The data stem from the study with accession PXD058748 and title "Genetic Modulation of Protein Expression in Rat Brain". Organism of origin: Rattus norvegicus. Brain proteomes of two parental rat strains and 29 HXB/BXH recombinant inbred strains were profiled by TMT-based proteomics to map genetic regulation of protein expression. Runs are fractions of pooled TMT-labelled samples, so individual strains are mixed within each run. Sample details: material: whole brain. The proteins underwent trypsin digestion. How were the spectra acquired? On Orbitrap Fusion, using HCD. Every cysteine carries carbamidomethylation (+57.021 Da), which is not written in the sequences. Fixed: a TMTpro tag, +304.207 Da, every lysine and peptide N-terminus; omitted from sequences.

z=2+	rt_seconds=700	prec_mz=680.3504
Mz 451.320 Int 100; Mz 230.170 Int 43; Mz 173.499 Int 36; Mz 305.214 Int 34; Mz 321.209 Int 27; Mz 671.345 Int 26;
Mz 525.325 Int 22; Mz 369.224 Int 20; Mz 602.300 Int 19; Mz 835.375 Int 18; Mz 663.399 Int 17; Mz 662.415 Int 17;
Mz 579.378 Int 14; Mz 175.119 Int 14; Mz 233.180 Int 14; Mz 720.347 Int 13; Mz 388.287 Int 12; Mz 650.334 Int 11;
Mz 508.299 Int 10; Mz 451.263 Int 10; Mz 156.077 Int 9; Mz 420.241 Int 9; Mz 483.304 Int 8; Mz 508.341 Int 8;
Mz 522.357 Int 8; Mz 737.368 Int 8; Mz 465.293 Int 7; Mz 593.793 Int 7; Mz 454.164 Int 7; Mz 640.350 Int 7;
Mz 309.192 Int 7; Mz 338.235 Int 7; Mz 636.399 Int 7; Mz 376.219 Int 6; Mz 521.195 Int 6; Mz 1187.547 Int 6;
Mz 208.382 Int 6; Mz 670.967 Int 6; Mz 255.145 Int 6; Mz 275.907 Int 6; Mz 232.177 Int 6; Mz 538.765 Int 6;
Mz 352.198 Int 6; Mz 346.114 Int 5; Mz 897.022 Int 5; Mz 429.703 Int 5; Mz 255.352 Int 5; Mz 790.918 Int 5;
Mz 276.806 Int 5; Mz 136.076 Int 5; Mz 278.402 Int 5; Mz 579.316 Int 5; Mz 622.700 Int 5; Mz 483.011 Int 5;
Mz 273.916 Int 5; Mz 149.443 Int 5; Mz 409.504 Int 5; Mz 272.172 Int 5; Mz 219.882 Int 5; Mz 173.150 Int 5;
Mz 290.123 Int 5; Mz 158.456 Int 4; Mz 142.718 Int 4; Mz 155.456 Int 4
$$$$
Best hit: NADDDRPPR, near certain
Calculated mass: 1358.6863 Da; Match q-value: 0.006; Residues whose order the peaks leave open: N1-D4
Peak assignments: 175.119 = y1 | 255.145 = y2-17 | 272.172 = y2 | 305.214 = intact tag | 352.198 = y3-17 | 369.224 = y3 | 508.299 = y4-17 | 525.325 = y4 | 640.350 = y5 | 671.345 = precursor-18^2 | 720.347 = b4 | 737.368 = y6-18 | 835.375 = b5